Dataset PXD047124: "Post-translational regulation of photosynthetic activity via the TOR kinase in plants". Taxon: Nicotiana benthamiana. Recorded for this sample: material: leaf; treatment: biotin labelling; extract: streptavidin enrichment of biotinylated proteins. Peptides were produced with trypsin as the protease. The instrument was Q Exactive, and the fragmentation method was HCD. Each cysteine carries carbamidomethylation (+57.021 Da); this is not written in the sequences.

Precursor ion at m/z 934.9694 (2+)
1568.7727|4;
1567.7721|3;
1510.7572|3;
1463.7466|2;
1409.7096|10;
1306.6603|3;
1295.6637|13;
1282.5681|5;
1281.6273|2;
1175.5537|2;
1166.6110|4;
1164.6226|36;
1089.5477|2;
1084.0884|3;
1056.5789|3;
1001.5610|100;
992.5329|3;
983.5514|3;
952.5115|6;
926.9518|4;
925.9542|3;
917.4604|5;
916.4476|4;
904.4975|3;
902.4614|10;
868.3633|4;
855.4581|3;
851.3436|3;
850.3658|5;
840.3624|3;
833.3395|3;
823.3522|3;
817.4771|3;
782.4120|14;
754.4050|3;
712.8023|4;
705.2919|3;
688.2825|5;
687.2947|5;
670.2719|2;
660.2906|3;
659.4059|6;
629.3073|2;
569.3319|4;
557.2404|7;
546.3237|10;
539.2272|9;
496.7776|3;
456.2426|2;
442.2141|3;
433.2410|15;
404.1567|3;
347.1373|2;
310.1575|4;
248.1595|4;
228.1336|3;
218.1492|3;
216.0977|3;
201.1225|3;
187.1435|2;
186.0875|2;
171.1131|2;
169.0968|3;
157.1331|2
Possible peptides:
* LGMGTNMYPSSALLGQTK (confidence 0.99)
Explained intensity: 67% | Bonds covered: 13 of 17 | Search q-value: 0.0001 | Precursor neutral mass: 1867.924 Da
Identified fragments:
ion	m/z
y2+	248.1595
y4+	433.2410
y5+	546.3237
y6+	659.4059
y8+	817.4771
y9+	904.4975
y10+	1001.5610
y11+	1164.6226
y12+	1295.6637
y13+	1409.7096
y14+	1510.7572
y15+	1567.7721
b2+	171.1131
b8+	868.3633
y10-H2O+	983.5514
b5-H2O+	442.2141
b6-NH3+	557.2404
b7-H2O+	687.2947
b7-NH3+	688.2825
b8-H2O+	850.3658
b8-NH3+	851.3436
precursor-H2O++	925.9542
GQ internal	186.0875
TN internal	216.0977
TNM internal	347.1373
MGTN internal	404.1567
PSSAL internal	456.2426
PSSALL internal	569.3319
y15+ isotope	1568.7727